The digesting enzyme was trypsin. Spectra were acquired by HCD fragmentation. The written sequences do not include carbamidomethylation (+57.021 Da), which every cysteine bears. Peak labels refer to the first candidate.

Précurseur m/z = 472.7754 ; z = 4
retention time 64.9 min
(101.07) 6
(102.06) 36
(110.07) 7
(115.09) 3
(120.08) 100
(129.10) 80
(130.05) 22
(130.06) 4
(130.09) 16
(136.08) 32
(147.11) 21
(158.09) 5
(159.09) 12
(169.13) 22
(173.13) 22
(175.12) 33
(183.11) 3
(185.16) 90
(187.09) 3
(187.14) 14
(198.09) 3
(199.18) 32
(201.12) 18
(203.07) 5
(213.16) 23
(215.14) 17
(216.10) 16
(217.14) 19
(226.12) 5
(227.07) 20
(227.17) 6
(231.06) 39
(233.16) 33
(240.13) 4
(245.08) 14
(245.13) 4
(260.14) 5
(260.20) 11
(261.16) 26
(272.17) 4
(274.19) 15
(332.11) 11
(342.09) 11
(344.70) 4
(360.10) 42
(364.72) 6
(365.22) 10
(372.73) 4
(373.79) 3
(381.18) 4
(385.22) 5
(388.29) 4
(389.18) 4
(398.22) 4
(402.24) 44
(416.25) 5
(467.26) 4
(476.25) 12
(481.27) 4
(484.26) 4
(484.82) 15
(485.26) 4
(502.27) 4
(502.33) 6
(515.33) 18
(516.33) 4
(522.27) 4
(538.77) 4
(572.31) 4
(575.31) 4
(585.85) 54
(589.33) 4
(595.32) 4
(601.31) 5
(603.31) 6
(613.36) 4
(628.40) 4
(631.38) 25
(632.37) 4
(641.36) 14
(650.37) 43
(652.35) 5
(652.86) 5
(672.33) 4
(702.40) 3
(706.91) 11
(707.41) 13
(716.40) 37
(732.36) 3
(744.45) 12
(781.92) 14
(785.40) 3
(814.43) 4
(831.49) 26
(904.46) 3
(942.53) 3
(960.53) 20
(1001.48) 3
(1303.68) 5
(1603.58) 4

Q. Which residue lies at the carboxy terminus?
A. It is lysine (K).

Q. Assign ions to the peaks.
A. y1 at 147.11 | y2 at 260.20 | y3 at 388.29 | y4 at 502.33 | y5 at 631.38 | y6 at 744.45 | y6^2 at 372.73 | y7 at 831.49 | y7^2 at 416.25 | y8 at 960.53 | y11^2 at 652.35 | y12^2 at 716.40 | y13^2 at 781.92 | b2 at 213.16 | y1-18 at 129.10 | y1-17 at 130.09 | y5-18 at 613.36 | y8-18 at 942.53 | y12-18^2 at 707.41 | a2 at 185.16 | internal-MKE at 389.18 | internal-IMKE at 502.27 | E immonium at 102.06

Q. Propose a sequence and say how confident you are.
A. VLIMKETIESLENKLK (near certain, 99%)